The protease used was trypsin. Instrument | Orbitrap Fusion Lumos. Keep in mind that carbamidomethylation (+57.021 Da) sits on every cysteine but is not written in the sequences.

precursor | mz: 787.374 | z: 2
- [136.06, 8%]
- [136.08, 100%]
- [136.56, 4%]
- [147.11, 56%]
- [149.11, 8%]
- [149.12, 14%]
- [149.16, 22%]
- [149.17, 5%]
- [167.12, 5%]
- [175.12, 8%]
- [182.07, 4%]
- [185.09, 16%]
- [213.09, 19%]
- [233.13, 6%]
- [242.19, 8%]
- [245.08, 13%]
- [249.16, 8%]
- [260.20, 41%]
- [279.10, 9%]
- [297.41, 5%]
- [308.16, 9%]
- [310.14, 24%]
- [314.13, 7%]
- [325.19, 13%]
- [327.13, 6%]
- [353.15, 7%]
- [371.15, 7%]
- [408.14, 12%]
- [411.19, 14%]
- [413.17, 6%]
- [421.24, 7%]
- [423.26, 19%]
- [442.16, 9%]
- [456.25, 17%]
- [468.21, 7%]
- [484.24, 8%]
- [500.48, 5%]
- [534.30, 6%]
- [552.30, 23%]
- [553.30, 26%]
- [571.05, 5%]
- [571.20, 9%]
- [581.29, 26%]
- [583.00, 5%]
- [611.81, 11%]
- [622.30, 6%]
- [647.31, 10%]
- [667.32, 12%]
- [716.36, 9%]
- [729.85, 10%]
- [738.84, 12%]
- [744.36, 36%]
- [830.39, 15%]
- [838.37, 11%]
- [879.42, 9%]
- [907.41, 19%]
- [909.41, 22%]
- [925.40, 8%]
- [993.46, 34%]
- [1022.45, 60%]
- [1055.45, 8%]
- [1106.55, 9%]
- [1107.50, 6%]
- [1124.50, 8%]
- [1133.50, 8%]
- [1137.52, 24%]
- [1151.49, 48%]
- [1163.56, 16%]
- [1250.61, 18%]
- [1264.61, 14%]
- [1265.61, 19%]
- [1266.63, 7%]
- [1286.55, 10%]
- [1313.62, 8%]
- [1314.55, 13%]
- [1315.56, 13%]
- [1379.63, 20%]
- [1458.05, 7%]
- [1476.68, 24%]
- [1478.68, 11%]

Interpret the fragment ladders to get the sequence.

A neutral mass of 1572.733 Da follows from the precursor at m/z 787.374 with charge 2+.

y ions read from the C-terminal end; the starting point is water plus a proton (19.018):
y1 147.11: +128.09 = K
y2 260.20: +113.09 = L/I
y3 423.26: +163.06 = Y
y4 552.30: +129.04 = E
y5 667.32: +115.02 = D
y6 830.39: +163.07 = Y
y7 993.46: +163.07 = Y
y8 1106.55: +113.09 = L/I
y9 1163.56: +57.01 = G
y10 1264.61: +101.05 = T
y11 1379.63: +115.02 = D
y12 1476.68: +97.05 = P
Interval from the last y ion to the full peptide (MH+): 97.06 = P

b series read N-terminus first; origin at a proton (1.007):
b? 310.14: +309.13 = unidentified residues
b? 411.19: +101.05 = T
b? 468.21: +57.02 = G
b? 581.29: +113.08 = L/I
b? 744.36: +163.07 = Y
b? 907.41: +163.05 = Y
b? 1022.45: +115.04 = D
b? 1151.49: +129.04 = E
b? 1314.55: +163.06 = Y
From the last b ion to the whole peptide (MH+ - H2O): 241.18 = a gap (could be K + L/I, in either order)

The match is PPDTGLYYDEYLK (calculated mass 1572.735 Da). These steps cannot tell L from I.

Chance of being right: 99%
Fragment assignments:
136.08,Y immonium
147.11,y1+
167.12,a2+
185.09,internal PD-CO
213.09,internal PD
242.19,y2-H2O+
245.08,internal DE
260.20,y2+
279.10,internal YD
310.14,b3+
314.13,internal PDT
327.13,internal YY
408.14,internal YDE
411.19,b4+
423.26,y3+
442.16,internal YYD
468.21,b5+
534.30,y4-H2O+
552.30,y4+
571.20,internal YYDE
581.29,b6+
667.32,y5+
716.36,a7+
729.85,y12-H2O++
738.84,y12++
744.36,b7+
830.39,y6+
879.42,a8+
907.41,b8+
993.46,y7+
1022.45,b9+
1106.55,y8+
1151.49,b10+
1163.56,y9+
1264.61,y10+
1265.61,y10+ M+1
1286.55,a11+
1314.55,b11+
1315.56,b11+ M+1
1379.63,y11+
1476.68,y12+